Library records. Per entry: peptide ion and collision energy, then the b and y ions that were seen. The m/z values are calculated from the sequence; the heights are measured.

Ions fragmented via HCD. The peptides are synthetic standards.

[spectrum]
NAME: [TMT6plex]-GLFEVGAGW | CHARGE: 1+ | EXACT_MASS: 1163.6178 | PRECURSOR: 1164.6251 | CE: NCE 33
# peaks
262.119[3] = y2
287.192[23] = b1
400.276[46] = b2
489.246[2] = y5
547.344[33] = b3
676.387[100] = b4
775.455[34] = b5
832.477[31] = b6
903.514[20] = b7
960.535[6] = b8

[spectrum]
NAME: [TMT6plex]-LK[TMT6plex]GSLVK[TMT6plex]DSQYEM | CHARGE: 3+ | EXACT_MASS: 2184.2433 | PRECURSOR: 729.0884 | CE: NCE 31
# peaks
150.058[55] = y1
279.101[27] = y2
343.254[36] = b1
350.760[55] = b2²⁺
379.270[27] = b3²⁺
422.786[73] = b4²⁺
442.164[27] = y3
479.328[100] = b5²⁺
528.863[73] = b6²⁺
657.255[9] = y5
707.492[55] = b7²⁺
765.005[91] = b8²⁺
808.521[27] = b9²⁺
872.550[73] = b10²⁺
922.005[27] = y12²⁺
954.082[36] = b11²⁺
1018.603[27] = b12²⁺
1129.540[9] = y7
1228.608[9] = y8

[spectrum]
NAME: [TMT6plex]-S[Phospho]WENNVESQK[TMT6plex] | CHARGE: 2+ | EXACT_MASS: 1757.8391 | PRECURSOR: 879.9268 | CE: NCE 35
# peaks
376.276[100] = y1
397.169[45] = b1
504.334[37] = y2
591.366[97] = y3
720.409[74] = y4
819.477[20] = y5
933.520[21] = y6
940.376[8] = b5
1047.563[25] = y7
1176.606[20] = y8
1362.685[15] = y9

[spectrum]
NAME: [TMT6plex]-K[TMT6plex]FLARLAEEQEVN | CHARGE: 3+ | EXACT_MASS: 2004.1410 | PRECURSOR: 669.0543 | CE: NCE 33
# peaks
133.061[62] = y1
232.129[20] = y2
294.218[4] = b1²⁺
367.752[4] = b2²⁺
424.294[4] = b3²⁺
537.863[4] = b5²⁺
594.405[4] = b6²⁺
629.924[4] = b7²⁺
694.445[10] = b8²⁺
758.966[24] = b9²⁺
822.995[36] = b10²⁺
887.517[100] = b11²⁺
937.051[12] = b12²⁺

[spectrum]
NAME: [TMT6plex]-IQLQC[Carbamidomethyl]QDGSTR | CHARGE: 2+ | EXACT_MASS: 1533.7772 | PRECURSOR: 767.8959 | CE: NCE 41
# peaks
175.119[29] = y1
276.167[6] = y2
343.254[37] = b1
363.199[3] = y3
420.220[100] = y4
471.313[50] = b2
535.247[5] = y5
584.397[21] = b3
663.306[4] = y6
712.456[21] = b4
823.336[7] = y7
872.486[5] = b5
951.395[6] = y8
1000.545[2] = b6
1064.479[8] = y9
1115.572[7] = b7
1172.593[1] = b8
1192.537[11] = y10

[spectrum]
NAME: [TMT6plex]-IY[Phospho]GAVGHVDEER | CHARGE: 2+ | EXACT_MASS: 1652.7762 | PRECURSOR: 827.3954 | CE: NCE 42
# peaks
175.119[97] = y1
304.162[74] = y2
343.254[54] = b1
433.204[100] = y3
470.728[2] = y8²⁺
504.249[19] = b7²⁺
548.231[23] = y4
553.784[2] = b8²⁺
586.284[16] = b2
611.297[15] = b9²⁺
643.305[21] = b3
647.299[16] = y5
675.818[2] = b10²⁺
714.343[49] = b4
784.358[16] = y6
813.411[35] = b5
841.380[27] = y7
870.432[55] = b6
940.448[9] = y8
1007.491[9] = b7
1011.485[7] = y9
1068.507[13] = y10
1106.560[3] = b8
1221.587[4] = b9
1311.536[6] = y11
1479.672[3] = b11

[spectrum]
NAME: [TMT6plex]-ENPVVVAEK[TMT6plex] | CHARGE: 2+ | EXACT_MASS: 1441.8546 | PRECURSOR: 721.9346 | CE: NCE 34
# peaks
359.213[79] = b1
376.276[56] = y1
473.256[100] = b2
485.810[2] = y7²⁺
505.318[26] = y2
542.832[2] = y8²⁺
570.308[17] = b3
576.355[58] = y3
669.377[41] = b4
675.424[53] = y4
768.445[45] = b5
774.492[34] = y5
867.514[25] = b6
873.561[7] = y6
938.551[12] = b7
970.613[45] = y7
1067.593[11] = b8
1084.656[18] = y8

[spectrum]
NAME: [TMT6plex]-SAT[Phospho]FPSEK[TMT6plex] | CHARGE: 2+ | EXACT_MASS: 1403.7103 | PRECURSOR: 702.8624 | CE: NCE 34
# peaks
317.202[27] = b1
345.205[3] = y4²⁺
376.276[51] = y1
388.239[32] = b2
505.318[10] = y2
569.253[6] = b3
592.350[9] = y3
689.403[100] = y4
716.322[2] = b4
836.472[56] = y5
1029.449[2] = b7

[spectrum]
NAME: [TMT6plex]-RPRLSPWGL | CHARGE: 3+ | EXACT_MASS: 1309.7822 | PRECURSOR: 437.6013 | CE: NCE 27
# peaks
132.102[46] = y1
189.123[67] = y2
193.639[5] = b1²⁺
320.216[4] = b3²⁺
376.758[4] = b4²⁺
386.271[2] = b1
420.274[8] = b5²⁺
468.801[9] = b6²⁺
472.255[4] = y4
559.287[1] = y5
561.840[81] = b7²⁺
590.351[100] = b8²⁺
925.525[1] = y8

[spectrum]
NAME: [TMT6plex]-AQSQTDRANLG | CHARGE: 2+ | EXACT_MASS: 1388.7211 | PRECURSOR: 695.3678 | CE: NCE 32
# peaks
189.123[8] = y2
301.207[36] = b1
303.166[2] = y3
429.266[29] = b2
508.770[35] = b7²⁺
516.298[13] = b3
530.305[100] = y5
544.288[9] = b8²⁺
601.310[51] = b9²⁺
644.357[56] = b4
657.852[56] = b10²⁺
745.404[20] = b5
746.379[17] = y7
860.431[92] = b6
874.438[13] = y8
961.470[37] = y9
1087.569[3] = b8
1089.528[49] = y10
1201.612[3] = b9

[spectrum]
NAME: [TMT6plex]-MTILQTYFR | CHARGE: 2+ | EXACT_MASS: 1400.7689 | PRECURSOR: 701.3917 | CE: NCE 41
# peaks
175.119[81] = y1
322.187[15] = y2
361.211[43] = b1
462.258[69] = b2
485.251[13] = y3
575.342[100] = b3
586.298[13] = y4
688.427[79] = b4
714.357[14] = y5
816.485[50] = b5
827.441[20] = y6
917.533[24] = b6
940.525[17] = y7
1041.573[32] = y8
1080.596[3] = b7

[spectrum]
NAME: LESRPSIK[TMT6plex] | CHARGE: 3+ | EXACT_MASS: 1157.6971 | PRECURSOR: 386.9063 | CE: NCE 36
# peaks
243.134[5] = b2
337.226[17] = y4²⁺
376.276[48] = y1
415.276[5] = y5²⁺
458.793[100] = y6²⁺
486.267[2] = b4
489.360[16] = y2
523.314[92] = y7²⁺
576.392[21] = y3
670.352[5] = b6
673.445[65] = y4

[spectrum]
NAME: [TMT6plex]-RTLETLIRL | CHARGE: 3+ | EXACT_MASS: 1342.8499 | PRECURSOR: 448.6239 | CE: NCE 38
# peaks
132.102[14] = y1
193.639[17] = b1²⁺
201.147[3] = y3²⁺
244.163[14] = b2²⁺
288.203[34] = y2
300.705[7] = b3²⁺
365.226[28] = b4²⁺
401.287[66] = y3
415.750[59] = b5²⁺
429.276[17] = y7²⁺
472.292[100] = b6²⁺
514.371[34] = y4
528.834[41] = b7²⁺
615.419[69] = y5
729.446[3] = b4
744.461[34] = y6
830.493[14] = b5
857.545[10] = y7
943.577[14] = b6
958.593[7] = y8